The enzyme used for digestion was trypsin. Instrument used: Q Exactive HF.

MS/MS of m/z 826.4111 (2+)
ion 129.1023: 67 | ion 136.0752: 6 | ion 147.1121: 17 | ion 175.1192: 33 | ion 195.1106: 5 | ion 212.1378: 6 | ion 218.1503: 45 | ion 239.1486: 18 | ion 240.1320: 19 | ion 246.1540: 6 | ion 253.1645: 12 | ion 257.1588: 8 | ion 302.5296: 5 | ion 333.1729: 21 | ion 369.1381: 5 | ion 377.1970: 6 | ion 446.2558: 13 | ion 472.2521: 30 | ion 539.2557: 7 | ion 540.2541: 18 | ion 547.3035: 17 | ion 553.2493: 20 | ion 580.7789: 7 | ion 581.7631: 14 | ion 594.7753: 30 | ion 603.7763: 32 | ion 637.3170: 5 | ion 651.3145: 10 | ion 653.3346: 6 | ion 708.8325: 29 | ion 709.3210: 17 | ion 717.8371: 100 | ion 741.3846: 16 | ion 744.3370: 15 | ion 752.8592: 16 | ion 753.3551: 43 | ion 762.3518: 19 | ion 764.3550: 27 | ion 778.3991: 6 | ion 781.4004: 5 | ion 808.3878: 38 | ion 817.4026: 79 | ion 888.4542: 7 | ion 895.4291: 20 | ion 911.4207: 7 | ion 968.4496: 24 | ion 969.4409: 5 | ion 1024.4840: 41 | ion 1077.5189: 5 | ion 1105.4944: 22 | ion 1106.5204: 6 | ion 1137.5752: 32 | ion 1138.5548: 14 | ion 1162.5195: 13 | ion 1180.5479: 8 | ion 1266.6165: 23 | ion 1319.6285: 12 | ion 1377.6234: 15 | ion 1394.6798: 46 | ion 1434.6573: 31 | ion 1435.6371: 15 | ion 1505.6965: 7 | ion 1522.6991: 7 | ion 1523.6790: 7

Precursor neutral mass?
1650.808 Da, calculated as (m/z − 1.00728) × 2.

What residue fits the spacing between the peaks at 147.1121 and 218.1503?
Subtraction gives 71.0382, which matches the residue mass of alanine (A) (71.0371).

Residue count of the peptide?
14 residues.

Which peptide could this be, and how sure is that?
{"LRSEYDFGHTLDAK": 0.99}

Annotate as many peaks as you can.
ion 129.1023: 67 y1-H2O | ion 136.0752: 6 Y immonium | ion 147.1121: 17 y1 | ion 175.1192: 33 n/a | ion 195.1106: 5 n/a | ion 212.1378: 6 n/a | ion 218.1503: 45 y2 | ion 239.1486: 18 n/a | ion 240.1320: 19 n/a | ion 246.1540: 6 n/a | ion 253.1645: 12 b2-NH3 | ion 257.1588: 8 n/a | ion 302.5296: 5 n/a | ion 333.1729: 21 y3 | ion 369.1381: 5 n/a | ion 377.1970: 6 n/a | ion 446.2558: 13 y4 | ion 472.2521: 30 n/a | ion 539.2557: 7 n/a | ion 540.2541: 18 n/a | ion 547.3035: 17 y5 | ion 553.2493: 20 b9++ | ion 580.7789: 7 n/a | ion 581.7631: 14 n/a | ion 594.7753: 30 b10-H2O++ | ion 603.7763: 32 b10++ | ion 637.3170: 5 n/a | ion 651.3145: 10 b11-H2O++ | ion 653.3346: 6 n/a | ion 708.8325: 29 b12-H2O++ | ion 709.3210: 17 b12-NH3++ | ion 717.8371: 100 b12++ | ion 741.3846: 16 y7 | ion 744.3370: 15 b13-H2O++ | ion 752.8592: 16 n/a | ion 753.3551: 43 b13++ | ion 762.3518: 19 n/a | ion 764.3550: 27 b6 | ion 778.3991: 6 n/a | ion 781.4004: 5 n/a | ion 808.3878: 38 n/a | ion 817.4026: 79 precursor-H2O++ | ion 888.4542: 7 y8 | ion 895.4291: 20 n/a | ion 911.4207: 7 b7 | ion 968.4496: 24 b8 | ion 969.4409: 5 n/a | ion 1024.4840: 41 n/a | ion 1077.5189: 5 n/a | ion 1105.4944: 22 b9 | ion 1106.5204: 6 n/a | ion 1137.5752: 32 n/a | ion 1138.5548: 14 n/a | ion 1162.5195: 13 n/a | ion 1180.5479: 8 n/a | ion 1266.6165: 23 n/a | ion 1319.6285: 12 b11 | ion 1377.6234: 15 n/a | ion 1394.6798: 46 n/a | ion 1434.6573: 31 b12 | ion 1435.6371: 15 n/a | ion 1505.6965: 7 b13 | ion 1522.6991: 7 n/a | ion 1523.6790: 7 n/a

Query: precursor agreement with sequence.
A theoretical m/z of 826.4074 puts the error at +4.5 ppm.